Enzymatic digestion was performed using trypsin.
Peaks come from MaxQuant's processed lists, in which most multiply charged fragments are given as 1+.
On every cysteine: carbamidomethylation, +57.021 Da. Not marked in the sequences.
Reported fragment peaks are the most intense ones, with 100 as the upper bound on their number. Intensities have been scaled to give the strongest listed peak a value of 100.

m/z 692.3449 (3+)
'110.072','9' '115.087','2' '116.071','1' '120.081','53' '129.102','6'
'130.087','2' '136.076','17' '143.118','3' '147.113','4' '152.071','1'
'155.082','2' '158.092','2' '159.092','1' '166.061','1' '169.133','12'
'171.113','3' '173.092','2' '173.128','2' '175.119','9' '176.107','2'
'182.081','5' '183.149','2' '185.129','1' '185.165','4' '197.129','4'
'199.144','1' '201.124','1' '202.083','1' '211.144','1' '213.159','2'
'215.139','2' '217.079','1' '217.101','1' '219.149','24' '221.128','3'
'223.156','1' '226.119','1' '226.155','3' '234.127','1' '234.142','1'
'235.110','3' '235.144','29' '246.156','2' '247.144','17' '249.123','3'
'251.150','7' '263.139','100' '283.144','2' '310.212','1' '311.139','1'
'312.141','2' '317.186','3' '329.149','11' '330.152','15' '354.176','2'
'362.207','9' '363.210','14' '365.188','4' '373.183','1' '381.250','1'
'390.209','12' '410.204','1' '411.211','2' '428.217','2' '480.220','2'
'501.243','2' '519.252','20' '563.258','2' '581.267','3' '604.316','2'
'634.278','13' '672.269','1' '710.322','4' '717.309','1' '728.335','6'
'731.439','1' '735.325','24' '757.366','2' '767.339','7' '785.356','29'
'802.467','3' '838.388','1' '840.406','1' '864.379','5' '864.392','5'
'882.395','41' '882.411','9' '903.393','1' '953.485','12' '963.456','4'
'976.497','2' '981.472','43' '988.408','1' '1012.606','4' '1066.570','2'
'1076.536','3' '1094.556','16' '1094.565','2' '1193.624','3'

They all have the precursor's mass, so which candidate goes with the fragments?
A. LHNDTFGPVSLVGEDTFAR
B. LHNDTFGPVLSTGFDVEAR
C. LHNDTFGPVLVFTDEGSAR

C: LHNDTFGPVLVFTDEGSAR. Per candidate, the matched b and y ions number 12 for A, 13 for B and 17 for C.

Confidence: 99%
Fragment matches:
m/z 110.072: Imm-H
m/z 120.081: Imm-F
m/z 155.082: internal GP
m/z 158.092: y(1)-17
m/z 169.133: internal PV-28
m/z 175.119: y(1)
m/z 185.165: internal VL-28
m/z 197.129: internal PV
m/z 213.159: internal VL
m/z 219.149: internal VF-28
m/z 221.128: internal TF-28
m/z 223.156: a(2)
m/z 246.156: y(2)
m/z 247.144: internal VF
m/z 249.123: internal TF
m/z 251.150: b(2)
m/z 310.212: internal PVL
m/z 373.183: y(4)-17
m/z 390.209: y(4)
m/z 480.220: b(4)
m/z 501.243: y(5)-18
m/z 519.252: y(5)
m/z 563.258: b(5)-18
m/z 581.267: b(5)
m/z 634.278: y(6)
m/z 710.322: b(6)-18
m/z 717.309: y(7)-18
m/z 728.335: b(6)
m/z 735.325: y(7)
m/z 757.366: a(7)
m/z 767.339: b(7)-18
m/z 785.356: b(7)
m/z 864.379: y(8)-18
m/z 864.392: b(8)-18
m/z 882.395: y(8)
m/z 882.411: b(8)
m/z 953.485: a(9)
m/z 981.472: b(9)
m/z 1066.570: a(10)
m/z 1094.556: y(10)
m/z 1094.565: b(10)
m/z 1193.624: b(11)